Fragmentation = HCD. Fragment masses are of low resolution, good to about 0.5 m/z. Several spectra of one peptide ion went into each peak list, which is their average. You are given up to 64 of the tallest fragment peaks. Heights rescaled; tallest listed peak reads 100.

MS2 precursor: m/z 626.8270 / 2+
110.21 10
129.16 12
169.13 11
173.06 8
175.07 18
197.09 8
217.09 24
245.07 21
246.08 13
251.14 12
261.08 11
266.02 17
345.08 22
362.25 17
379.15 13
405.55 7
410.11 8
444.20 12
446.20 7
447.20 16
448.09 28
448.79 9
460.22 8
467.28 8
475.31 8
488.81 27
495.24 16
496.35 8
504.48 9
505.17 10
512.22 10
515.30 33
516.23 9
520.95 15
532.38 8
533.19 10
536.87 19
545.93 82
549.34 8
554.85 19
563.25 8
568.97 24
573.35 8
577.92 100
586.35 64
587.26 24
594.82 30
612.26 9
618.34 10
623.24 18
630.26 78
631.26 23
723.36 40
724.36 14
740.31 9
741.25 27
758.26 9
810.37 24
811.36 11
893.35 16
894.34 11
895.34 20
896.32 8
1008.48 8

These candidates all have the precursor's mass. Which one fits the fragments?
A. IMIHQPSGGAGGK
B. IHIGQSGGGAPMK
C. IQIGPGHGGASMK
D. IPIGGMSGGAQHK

The answer is IMIHQPSGGAGGK, option A.

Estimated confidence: near certain
Peak labels:
- 261.08: y3
- 446.20: y6
- 533.19: y7
- 630.26: y8
- 758.26: y9
- 895.34: y10
- 1008.48: y11
- 245.07: b2
- 495.24: b4
- 623.24: b5
- 612.26: y8-18
- 740.31: y9-18
- 741.25: y9-17
- 217.09: a2
- 467.28: a4
- 110.21: imm H
- 631.26: y8 isotope
- 896.32: y10 isotope